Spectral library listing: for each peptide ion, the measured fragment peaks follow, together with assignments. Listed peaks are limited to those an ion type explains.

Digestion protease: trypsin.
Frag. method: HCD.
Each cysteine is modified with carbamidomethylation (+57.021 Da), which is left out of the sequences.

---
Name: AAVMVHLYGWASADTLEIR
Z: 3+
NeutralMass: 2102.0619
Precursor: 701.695
Mz: [143.082, 159.076, 159.091, 175.119, 187.144, 189.087, 197.128, 215.139, 217.082, 242.150, 251.150, 288.203, 368.175, 417.247, 530.331, 564.785, 609.322, 631.377, 722.411, 728.394, 746.406, 800.418, 817.442, 885.468, 886.459, 904.472, 942.500, 957.495, 958.482, 975.507, 1128.574, 1199.595, 1218.608, 1381.684]
RelativeIntensity: [137, 234, 492, 283, 59, 289, 75, 85, 361, 271, 62, 448, 75, 211, 290, 56, 246, 654, 254, 84, 893, 71, 450, 194, 273, 999, 338, 59, 151, 418, 146, 139, 201, 162]
assignment: ["b2", "AS internal", "imm. W", "y1", "TL-CO internal", "DT-CO internal", "TL-H2O internal", "TL internal", "DT internal", "b3", "HL internal", "y2", "MVH internal", "y3", "y4", "b10^2+", "b6", "y5", "b7", "y6-H2O", "y6", "y7-NH3", "y7", "b8", "y8-H2O", "y8", "b9", "y9-H2O", "y9-NH3", "y9", "b10", "b11", "y11", "y12"]
Confidence: confident, 99%